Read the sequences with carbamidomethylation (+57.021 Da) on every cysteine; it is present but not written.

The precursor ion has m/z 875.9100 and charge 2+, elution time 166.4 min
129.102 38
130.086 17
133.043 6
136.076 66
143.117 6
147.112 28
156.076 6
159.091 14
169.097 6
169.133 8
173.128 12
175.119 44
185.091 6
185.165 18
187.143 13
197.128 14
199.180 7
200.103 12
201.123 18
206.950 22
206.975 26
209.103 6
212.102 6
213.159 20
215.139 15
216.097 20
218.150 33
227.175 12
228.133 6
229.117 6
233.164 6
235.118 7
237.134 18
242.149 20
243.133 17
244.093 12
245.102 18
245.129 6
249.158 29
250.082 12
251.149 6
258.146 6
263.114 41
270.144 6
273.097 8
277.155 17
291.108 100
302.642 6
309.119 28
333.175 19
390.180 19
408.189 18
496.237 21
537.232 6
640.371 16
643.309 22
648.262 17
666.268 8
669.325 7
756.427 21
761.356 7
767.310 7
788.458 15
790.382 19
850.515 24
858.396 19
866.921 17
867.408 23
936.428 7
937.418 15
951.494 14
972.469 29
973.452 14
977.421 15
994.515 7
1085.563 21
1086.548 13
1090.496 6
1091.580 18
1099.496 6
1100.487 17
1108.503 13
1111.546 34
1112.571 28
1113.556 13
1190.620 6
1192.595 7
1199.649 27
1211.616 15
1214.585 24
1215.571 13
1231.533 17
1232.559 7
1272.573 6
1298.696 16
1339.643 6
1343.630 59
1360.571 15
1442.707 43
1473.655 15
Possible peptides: {"[Acetyl]-EHVEEISELFYDAK": 0.99}
Mods: acetylation on the N-terminus
Elemental formula: C79H115N17O28
Calculated mass: 1749.8097 Da
Mass error: -2.5 ppm
Backbone bonds with an ion: 11 of 13
Source protein: RuvB-like 1 (RUVBL1, Q9Y265)
Position in protein: 428-441
Measured neutral mass: 1749.805 Da
Peak identities: 291.108 [b2-H2O], 136.076 [Y immonium], 1343.630 [y11], 1442.707 [y12], 129.102 [y1-H2O], 218.150 [y2], 972.469 [y8], 147.112 [y1], 309.119 [b2], 1214.585 [y10], 867.408 [precursor-NH3++], 643.309 [y5], 1085.563 [y9], 496.237 [y4], 333.175 [y3], 390.180 [b3-H2O], 790.382 [y13++], 201.123 [y2-NH3], 237.134 [HV internal], 408.189 [b3], 866.921 [precursor-H2O++], 648.262 [b5-H2O], 130.086 [y1-NH3], 243.133 [EI internal], 215.139 [EI-CO internal], 977.421 [b8-H2O], 1108.503 [b9], 666.268 [b5], 761.356 [b6-H2O], 537.232 [b4], 1090.496 [b9-H2O], 229.117 [VE internal]

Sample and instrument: Organism(s): Homo sapiens. Conditions of this sample: strain: OVISE; material: cultured cells; genotype: ARID1A mutant with tet-inducible wild-type ARID1A; treatment: vehicle (DMSO); time: 96 h; medium: RPMI 1640 with 10% fetal calf serum. Proteins were subjected to digestion with trypsin. Fragmentation mode: HCD.